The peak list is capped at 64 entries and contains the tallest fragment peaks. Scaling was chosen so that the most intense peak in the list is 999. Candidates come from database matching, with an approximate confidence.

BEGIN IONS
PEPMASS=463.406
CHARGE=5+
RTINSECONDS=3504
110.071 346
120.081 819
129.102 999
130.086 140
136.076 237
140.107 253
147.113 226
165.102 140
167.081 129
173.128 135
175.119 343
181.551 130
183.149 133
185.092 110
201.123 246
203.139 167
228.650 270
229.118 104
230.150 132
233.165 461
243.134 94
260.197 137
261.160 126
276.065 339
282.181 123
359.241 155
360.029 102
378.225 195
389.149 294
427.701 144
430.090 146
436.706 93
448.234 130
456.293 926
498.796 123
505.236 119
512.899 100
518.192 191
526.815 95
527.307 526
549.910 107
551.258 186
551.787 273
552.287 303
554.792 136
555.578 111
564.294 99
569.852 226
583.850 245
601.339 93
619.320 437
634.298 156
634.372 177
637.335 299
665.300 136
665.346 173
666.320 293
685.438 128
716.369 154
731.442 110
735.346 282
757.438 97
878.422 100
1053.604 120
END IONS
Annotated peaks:
| m/z | ion |
|---|---|
| 110.071 | immonium H |
| 175.119 | y1+ |
| 276.065 | b2+ |
| 389.149 | b3+ |
| 427.701 | y7-H2O++ |
| 436.706 | y7++ |
| 448.234 | y3+ |
| 505.236 | y8++ |
| 518.192 | b4+ |
| 634.298 | y5+ |
| 735.346 | y6+ |
Proposed peptide: C[+57.0215]DLELETN[+0.9840]GRDHHTADLC[+57.0215]R, probability 85%; alternatively something else, probability 15%
Modified residues: carbamidomethylation on C1, deamidation on N8 and carbamidomethylation on C18
Chemical formula: C91H145N31O36S2
Observed mass: 2311.994 Da
Order not fixed by the main ion series: C1-D2, L5-D11, A15-D16, L17-C18

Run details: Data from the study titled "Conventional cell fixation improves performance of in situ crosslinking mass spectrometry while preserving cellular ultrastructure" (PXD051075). Species in the dataset: Escherichia coli and Homo sapiens. The digest was prepared with trypsin. Instrument: Orbitrap Eclipse, HCD.